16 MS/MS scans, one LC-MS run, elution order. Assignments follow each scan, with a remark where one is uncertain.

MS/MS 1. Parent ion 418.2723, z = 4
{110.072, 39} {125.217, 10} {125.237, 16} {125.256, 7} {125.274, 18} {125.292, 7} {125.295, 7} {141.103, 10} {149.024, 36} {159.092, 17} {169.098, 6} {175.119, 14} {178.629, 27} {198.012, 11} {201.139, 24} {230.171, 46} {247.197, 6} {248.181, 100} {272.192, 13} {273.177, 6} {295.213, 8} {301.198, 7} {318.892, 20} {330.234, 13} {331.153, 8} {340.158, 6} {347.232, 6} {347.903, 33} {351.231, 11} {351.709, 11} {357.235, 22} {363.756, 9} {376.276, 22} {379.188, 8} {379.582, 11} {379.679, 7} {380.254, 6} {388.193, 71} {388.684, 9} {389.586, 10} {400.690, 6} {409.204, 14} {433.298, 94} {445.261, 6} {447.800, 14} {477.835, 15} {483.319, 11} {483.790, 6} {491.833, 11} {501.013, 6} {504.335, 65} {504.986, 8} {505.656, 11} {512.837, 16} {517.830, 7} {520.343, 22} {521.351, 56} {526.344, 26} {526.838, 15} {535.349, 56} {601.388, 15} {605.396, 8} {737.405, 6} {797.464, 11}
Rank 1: (tmt)-K(tmt)RPAASPAGK(tmt)
ID confidence: medium
Fragment annotation:
ion	m/z
whole tag	230.171
y4^2+	301.198
b6^3+	357.235
b2-17^2+	363.756
y1	376.276
b7^3+	389.586
y2	433.298
b4-17^2+	447.800
b5-17^2+	483.319
b5^2+	491.833
y3	504.335
b6-18^2+	526.344
b6-17^2+	526.838
b6^2+	535.349
y4	601.388

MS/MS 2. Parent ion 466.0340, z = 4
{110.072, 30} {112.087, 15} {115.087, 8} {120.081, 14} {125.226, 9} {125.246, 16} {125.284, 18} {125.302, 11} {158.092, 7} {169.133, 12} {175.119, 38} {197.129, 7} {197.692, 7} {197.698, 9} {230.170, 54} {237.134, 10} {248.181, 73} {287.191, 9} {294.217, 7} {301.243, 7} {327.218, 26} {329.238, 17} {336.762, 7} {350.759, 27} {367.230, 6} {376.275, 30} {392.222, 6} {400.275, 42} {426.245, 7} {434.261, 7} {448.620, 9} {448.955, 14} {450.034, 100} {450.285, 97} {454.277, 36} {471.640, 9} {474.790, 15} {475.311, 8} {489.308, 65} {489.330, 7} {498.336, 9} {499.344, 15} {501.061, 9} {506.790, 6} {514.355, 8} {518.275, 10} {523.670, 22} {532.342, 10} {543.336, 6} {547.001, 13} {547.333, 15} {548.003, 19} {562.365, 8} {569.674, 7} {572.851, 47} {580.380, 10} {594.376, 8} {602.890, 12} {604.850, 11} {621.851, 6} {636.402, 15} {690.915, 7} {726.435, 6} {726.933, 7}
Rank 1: (tmt)-VAPRPVAGPLRPM(ox)VR
ID confidence: fairly high
Modified residues: a TMT 6/10/11-plex tag on the N-terminus and oxidation on M13; Monoisotopic mass: 1860.1083 Da; Source protein: 60S ribosomal protein L13 (A0A8C4YXM1)
Fragment annotation:
ion	m/z
immonium R-17	112.087
y1-17	158.092
y1	175.119
whole tag	230.170
a1	301.243
b4^2+	327.218
b1	329.238
b5-17^2+	367.230
b2	400.275
b11^3+	448.620
b11^3+ 13C	448.955
prec-64^4+	450.034
PRPV internal	450.285
y4-64	454.277
y9-64^2+	474.790
b8^2+	489.308
y9^2+	506.790
y4	518.275
y11-64^2+	572.851
b10^2+	594.376
y11^2+	604.850
b4-17	636.402

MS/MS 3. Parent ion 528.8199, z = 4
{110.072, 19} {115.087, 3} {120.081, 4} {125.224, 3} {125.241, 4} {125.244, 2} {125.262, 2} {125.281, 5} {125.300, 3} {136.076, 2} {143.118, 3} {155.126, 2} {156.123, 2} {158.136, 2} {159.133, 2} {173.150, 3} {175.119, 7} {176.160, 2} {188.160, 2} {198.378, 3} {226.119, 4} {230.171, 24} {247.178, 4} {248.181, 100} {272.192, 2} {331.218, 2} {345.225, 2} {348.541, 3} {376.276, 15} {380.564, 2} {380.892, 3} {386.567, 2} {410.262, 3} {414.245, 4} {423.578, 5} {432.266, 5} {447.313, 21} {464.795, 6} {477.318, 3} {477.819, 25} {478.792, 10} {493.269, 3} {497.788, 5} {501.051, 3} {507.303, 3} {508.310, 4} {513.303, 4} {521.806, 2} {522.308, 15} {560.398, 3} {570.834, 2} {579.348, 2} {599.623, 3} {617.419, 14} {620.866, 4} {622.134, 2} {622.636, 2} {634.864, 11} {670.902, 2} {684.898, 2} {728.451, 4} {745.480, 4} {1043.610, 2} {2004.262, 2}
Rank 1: (tmt)-K(tmt)MTHSPQVQGIAK(tmt)
ID confidence: high
Modified residues: a TMT 6/10/11-plex tag on the N-terminus, a TMT 6/10/11-plex tag on K1 and a TMT 6/10/11-plex tag on K13; Monoisotopic mass: 2111.2494 Da; Source protein: Phytanoyl-CoA dioxygenase domain-containing protein 1 (PHYHD1, A0A8C4ZLU3)
Fragment annotation:
ion	m/z
immonium H	110.072
whole tag	230.171
y3-17^2+	272.192
b5^3+	348.541
y1	376.276
b6^3+	380.892
b3^2+	410.262
b7^3+	423.578
y2	447.313
b4^2+	478.792
b5-18^2+	513.303
b5^2+	522.308
y3	560.398
b6^2+	570.834
y4	617.419
b7^2+	634.864
y5-17	728.451
y5	745.480
b5	1043.610

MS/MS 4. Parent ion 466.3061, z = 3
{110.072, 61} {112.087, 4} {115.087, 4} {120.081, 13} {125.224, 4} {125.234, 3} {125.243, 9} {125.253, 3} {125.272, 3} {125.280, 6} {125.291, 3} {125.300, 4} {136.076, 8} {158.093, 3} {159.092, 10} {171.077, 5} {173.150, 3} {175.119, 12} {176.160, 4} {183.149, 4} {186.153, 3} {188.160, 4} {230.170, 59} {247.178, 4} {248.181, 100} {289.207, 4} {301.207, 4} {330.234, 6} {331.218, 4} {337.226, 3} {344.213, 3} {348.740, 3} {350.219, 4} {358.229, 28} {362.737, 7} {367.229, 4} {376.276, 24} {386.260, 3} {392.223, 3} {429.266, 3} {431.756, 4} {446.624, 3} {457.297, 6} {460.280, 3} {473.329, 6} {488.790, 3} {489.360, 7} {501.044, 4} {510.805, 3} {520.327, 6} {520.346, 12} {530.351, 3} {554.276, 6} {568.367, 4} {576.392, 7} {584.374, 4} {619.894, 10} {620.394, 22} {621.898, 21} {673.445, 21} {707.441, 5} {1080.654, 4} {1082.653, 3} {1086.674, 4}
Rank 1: (tmt)-QPLRPSLK(tmt)
ID confidence: fairly high
Modified residues: a TMT 6/10/11-plex tag on the N-terminus and a TMT 6/10/11-plex tag on K8; Monoisotopic mass: 1395.8968 Da; Source protein: Inactive rhomboid protein (rhbdf2, A0A8C5BPR1)
Fragment annotation:
ion	m/z
immonium R-17	112.087
whole tag	230.170
a1	330.234
y4^2+	337.226
b1	358.229
b4^2+	362.737
y1	376.276
y2	489.360
y7^2+	520.346
b3	568.367
y3	576.392
y4	673.445
b4-17	707.441

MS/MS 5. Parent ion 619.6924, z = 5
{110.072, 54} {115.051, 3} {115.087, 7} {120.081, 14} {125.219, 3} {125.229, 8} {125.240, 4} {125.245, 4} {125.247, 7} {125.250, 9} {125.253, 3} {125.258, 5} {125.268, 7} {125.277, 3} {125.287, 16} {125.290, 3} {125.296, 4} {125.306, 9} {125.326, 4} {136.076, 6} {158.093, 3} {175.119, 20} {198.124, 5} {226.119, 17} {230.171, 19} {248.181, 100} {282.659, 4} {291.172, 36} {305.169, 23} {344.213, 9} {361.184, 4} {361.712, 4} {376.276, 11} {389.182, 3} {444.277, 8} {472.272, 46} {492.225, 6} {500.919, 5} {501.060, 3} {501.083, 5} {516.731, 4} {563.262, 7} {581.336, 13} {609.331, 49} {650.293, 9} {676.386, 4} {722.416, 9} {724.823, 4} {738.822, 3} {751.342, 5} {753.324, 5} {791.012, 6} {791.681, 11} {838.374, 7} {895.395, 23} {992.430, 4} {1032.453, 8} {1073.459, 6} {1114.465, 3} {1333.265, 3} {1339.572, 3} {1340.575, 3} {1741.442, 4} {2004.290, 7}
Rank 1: no peptide assigned

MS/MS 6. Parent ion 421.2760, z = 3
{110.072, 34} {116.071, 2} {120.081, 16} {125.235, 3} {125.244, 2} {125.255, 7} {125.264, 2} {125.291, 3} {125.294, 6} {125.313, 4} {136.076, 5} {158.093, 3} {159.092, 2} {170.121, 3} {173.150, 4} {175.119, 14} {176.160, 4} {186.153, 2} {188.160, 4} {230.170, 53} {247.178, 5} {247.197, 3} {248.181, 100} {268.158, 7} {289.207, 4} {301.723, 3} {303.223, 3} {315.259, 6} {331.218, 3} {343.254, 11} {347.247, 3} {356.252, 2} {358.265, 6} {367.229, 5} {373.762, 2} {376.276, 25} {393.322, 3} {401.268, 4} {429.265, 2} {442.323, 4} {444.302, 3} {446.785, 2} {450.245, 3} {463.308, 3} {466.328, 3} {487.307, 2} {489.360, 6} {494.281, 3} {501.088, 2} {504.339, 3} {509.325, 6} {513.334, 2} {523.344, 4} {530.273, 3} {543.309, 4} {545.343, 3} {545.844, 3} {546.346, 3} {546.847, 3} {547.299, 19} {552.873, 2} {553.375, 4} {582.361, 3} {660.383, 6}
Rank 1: (tmt)-ETSLILK(tmt)
ID confidence: very low
Also possible: (tmt)-ETSIIIK(tmt) (very low)
The sequence fits with Ile and with Leu.
Fragment annotation for the leading candidate:
ion	m/z
whole tag	230.170
y3^2+	301.723
a1	331.218
y4^2+	358.265
y1	376.276
y2	489.360
b3	547.299
b4	660.383

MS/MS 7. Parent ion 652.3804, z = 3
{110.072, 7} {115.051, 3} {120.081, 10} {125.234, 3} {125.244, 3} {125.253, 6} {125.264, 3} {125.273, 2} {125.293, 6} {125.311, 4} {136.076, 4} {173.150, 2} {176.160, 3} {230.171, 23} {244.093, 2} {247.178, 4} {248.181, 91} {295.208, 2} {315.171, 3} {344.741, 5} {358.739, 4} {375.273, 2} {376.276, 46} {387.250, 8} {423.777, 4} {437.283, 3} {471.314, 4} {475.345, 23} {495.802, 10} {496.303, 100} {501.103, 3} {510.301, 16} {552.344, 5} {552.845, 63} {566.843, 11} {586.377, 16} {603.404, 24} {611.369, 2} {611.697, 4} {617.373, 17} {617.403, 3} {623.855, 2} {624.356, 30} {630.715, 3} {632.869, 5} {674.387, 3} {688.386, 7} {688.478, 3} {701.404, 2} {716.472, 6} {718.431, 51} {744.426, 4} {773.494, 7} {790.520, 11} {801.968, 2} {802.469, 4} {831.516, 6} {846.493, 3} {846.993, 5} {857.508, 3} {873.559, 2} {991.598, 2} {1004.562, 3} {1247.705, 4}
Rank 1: unassigned

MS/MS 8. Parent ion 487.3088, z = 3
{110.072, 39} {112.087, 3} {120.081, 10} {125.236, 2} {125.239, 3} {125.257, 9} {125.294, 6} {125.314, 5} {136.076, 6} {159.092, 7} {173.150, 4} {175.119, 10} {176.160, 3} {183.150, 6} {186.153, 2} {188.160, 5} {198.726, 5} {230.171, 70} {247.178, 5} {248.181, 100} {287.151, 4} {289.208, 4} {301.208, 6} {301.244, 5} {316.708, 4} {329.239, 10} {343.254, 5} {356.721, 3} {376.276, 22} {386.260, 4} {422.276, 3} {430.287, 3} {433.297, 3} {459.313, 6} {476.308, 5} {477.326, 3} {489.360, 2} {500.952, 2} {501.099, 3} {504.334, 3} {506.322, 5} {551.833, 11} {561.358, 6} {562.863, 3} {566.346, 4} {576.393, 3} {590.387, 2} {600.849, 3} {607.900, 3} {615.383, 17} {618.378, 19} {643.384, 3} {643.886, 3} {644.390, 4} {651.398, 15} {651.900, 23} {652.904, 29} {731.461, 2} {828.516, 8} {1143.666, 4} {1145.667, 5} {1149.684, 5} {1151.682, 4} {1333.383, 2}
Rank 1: (tmt)-VFRPIGGQK(tmt)
ID confidence: high
Modified residues: a TMT 6/10/11-plex tag on the N-terminus and a TMT 6/10/11-plex tag on K9; Monoisotopic mass: 1458.9077 Da; Source protein: Neutral cholesterol ester hydrolase 1 (nceh1, A0A8C5BSU6)
Fragment annotation:
ion	m/z
immonium R-17	112.087
immonium F	120.081
whole tag	230.171
a1	301.244
b3^2+	316.708
b1	329.239
b4-17^2+	356.721
y1	376.276
b2	476.308
y2	504.334
y3	561.358
y8^2+	566.346
b3-17	615.383
y4	618.378
y5	731.461
y6	828.516

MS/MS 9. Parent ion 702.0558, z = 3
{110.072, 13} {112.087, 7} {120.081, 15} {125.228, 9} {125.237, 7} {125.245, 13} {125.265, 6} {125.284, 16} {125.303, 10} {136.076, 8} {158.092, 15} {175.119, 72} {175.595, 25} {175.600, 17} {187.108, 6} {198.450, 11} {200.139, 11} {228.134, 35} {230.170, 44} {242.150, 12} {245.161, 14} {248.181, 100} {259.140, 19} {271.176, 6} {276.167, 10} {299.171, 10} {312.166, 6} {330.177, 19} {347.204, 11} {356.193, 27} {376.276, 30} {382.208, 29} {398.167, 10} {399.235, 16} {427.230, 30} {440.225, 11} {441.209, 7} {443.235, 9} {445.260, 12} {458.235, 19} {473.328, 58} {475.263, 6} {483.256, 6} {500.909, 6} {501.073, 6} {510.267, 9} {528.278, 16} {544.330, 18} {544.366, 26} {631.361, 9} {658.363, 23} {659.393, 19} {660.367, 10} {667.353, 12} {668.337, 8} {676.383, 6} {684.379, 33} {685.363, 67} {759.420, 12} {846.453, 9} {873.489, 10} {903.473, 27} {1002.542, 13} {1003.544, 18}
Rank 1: unknown
A peptide near this m/z would explain some peaks: (tmt)-SQVSQSGVQVDVDAPK(tmt), charge 3, m/z 701.39; its peaks: y1 376.276, b2 445.260, y2 473.328, b3 544.330, y3 544.366, b4 631.361, y4 659.393, b5 759.420, b6 846.453, y6 873.489, b7 903.473, b8 1002.542

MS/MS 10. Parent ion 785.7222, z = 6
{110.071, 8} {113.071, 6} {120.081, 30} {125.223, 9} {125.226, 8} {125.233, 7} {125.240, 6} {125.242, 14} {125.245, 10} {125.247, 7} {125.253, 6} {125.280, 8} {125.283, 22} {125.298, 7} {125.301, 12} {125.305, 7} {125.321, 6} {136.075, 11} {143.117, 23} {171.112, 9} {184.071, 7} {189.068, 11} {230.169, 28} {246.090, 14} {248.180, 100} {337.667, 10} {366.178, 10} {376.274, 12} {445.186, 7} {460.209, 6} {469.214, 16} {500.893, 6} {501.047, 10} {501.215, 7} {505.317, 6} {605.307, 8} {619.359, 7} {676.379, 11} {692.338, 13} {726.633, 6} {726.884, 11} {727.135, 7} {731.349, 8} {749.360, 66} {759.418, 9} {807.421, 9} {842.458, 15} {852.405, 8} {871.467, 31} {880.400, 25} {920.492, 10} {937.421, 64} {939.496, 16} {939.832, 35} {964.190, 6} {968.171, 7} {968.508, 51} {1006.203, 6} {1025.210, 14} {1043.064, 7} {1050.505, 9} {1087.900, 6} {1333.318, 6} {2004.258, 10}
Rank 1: unassigned

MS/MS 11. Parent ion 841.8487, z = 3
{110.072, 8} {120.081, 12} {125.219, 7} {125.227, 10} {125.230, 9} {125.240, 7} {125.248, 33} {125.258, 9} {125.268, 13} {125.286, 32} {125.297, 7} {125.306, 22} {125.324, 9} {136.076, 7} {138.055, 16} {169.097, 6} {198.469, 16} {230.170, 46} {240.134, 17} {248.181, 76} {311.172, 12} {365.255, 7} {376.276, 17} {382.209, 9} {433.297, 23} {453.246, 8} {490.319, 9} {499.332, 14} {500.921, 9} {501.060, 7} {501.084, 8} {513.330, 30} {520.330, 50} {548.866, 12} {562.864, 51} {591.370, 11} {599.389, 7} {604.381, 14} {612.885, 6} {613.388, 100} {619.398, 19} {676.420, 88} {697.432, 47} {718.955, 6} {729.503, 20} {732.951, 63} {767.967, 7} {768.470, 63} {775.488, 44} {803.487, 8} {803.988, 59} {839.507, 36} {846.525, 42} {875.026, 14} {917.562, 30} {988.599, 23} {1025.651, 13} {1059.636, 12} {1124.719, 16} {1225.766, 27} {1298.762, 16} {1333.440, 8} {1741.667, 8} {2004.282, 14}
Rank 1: none found

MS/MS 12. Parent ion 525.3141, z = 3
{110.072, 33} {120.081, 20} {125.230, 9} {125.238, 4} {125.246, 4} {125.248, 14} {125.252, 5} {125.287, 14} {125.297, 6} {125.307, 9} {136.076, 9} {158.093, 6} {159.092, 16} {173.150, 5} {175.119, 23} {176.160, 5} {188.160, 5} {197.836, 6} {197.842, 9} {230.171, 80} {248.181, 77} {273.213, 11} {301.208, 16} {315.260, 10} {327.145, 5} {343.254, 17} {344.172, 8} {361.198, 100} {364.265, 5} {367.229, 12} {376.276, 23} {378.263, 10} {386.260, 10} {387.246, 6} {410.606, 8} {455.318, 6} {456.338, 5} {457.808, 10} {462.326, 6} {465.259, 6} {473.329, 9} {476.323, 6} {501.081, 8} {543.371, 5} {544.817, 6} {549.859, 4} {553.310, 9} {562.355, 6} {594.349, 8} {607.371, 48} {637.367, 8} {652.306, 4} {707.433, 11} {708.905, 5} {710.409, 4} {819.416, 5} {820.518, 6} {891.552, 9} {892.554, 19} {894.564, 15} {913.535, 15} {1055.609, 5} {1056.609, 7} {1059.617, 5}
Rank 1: (tmt)-APK(tmt)PVFDWR
ID confidence: fairly high
Modified residues: a TMT 6/10/11-plex tag on the N-terminus and a TMT 6/10/11-plex tag on K3; Monoisotopic mass: 1572.9182 Da; Source protein: Glutaryl-CoA dehydrogenase, mitochondrial (gcdh, A0ABZ3NPT3)
Fragment annotation:
ion	m/z
immonium F	120.081
y1-17	158.093
immonium W	159.092
y1	175.119
whole tag	230.171
a1	273.213
b1	301.208
y2-17	344.172
y2	361.198
b3^2+	378.263
b5^2+	476.323
b6^2+	549.859
b7^2+	607.371
y8^2+	637.367
y6	819.416
PK(tmt)PVFD internal	913.535

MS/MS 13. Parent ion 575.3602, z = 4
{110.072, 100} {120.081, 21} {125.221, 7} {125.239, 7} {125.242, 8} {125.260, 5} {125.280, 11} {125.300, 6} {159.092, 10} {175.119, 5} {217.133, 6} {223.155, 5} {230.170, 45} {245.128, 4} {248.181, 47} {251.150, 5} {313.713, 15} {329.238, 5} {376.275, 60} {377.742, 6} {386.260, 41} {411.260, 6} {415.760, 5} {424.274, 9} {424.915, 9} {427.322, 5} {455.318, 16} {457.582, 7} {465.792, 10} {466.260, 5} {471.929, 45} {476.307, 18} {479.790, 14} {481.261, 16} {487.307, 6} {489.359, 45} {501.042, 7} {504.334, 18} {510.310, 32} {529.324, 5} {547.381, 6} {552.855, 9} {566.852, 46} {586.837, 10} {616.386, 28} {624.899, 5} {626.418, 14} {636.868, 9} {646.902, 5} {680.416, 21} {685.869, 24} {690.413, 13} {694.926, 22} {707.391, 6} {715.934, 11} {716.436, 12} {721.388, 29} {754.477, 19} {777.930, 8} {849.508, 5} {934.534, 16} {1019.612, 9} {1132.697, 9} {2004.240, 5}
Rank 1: not identified

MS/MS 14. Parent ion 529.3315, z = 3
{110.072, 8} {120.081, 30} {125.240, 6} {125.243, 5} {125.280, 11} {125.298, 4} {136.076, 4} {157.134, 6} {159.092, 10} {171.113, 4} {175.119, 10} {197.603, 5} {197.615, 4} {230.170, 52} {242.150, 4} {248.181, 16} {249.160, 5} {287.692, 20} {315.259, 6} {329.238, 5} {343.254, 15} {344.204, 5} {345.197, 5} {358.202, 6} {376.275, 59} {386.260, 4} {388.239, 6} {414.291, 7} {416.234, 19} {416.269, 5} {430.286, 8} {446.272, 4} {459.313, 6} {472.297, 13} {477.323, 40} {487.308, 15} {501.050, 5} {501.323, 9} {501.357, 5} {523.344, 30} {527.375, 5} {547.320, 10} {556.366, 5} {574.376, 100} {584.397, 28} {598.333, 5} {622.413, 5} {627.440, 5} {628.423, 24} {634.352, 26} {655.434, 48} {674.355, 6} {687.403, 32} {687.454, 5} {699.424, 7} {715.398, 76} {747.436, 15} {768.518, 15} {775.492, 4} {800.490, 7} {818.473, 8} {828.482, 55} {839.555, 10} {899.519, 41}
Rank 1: (tmt)-LEGWLALPTK(tmt)
ID confidence: fairly high
Modified residues: a TMT 6/10/11-plex tag on the N-terminus and a TMT 6/10/11-plex tag on K10; Monoisotopic mass: 1584.9645 Da; Source protein: non-specific serine/threonine protein kinase (LOC115534124, A0A8C5B8N6)
Fragment annotation:
ion	m/z
immonium W	159.092
whole tag	230.170
y3^2+	287.692
a1	315.259
b1	343.254
y1	376.275
y2-18	459.313
b2	472.297
y2	477.323
a3	501.323
y3-18	556.366
y3	574.376
a4	687.403
y4	687.454
b4	715.398
a5	800.490
b5	828.482
b6	899.519

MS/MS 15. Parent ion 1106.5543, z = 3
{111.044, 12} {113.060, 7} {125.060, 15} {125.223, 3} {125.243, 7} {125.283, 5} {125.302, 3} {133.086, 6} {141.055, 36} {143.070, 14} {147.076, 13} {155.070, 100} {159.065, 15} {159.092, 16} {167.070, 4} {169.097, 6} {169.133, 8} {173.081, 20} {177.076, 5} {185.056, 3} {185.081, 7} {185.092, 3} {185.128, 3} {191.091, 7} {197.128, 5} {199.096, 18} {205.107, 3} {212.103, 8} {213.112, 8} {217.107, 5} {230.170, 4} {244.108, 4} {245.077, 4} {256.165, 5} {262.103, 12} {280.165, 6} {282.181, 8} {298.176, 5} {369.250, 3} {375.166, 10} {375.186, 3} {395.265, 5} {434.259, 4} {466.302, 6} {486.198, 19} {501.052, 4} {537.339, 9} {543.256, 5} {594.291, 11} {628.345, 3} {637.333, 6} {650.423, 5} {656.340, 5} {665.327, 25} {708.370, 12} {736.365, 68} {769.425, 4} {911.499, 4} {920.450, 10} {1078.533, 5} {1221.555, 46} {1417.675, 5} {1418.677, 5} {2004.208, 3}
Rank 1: (tmt)-GFC(cam)AAPSWDPVTGWGTPNYPALLAALLDQ
ID confidence: fairly high
Modified residues: a TMT 6/10/11-plex tag on the N-terminus and carbamidomethylation on C3; Monoisotopic mass: 3316.6430 Da; Source protein: Tripeptidyl-peptidase 1 (tpp1, A0A8C5BFP9)
Fragment annotation:
ion	m/z
y1	147.076
immonium W	159.092
whole tag	230.170
y2-17	245.077
LAA internal	256.165
y2	262.103
PVT-18 internal	280.165
PAL internal	282.181
PVT internal	298.176
ALLA internal	369.250
PNY internal	375.166
y3	375.186
PALL internal	395.265
b2	434.259
PALLA internal	466.302
PSWD internal	486.198
PALLAA internal	537.339
PNYPA internal	543.256
b3	594.291
a4	637.333
PNYPAL internal	656.340
b4	665.327
a5	708.370
b5	736.365
b7	920.450
b9	1221.555
b11	1417.675
b11 13C	1418.677

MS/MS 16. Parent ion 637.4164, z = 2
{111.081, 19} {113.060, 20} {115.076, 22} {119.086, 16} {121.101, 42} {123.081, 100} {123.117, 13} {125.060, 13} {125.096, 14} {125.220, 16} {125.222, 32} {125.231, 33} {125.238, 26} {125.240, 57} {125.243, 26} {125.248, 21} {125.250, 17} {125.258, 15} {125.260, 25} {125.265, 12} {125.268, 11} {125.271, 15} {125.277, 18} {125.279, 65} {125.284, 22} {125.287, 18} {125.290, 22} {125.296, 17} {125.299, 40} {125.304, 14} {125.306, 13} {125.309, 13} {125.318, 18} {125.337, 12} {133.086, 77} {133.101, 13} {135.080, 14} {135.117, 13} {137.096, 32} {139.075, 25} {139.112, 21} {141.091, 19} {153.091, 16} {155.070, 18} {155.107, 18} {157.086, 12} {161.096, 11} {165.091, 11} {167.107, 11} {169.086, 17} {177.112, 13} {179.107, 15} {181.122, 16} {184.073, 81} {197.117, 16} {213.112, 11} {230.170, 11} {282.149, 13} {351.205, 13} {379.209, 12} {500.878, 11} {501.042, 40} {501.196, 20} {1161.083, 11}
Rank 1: no confident match

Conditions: Sampled organism(s): Gadus morhua. Recorded for this sample: material: liver. The peptides result from digestion with trypsin. These are HCD spectra acquired on Q Exactive.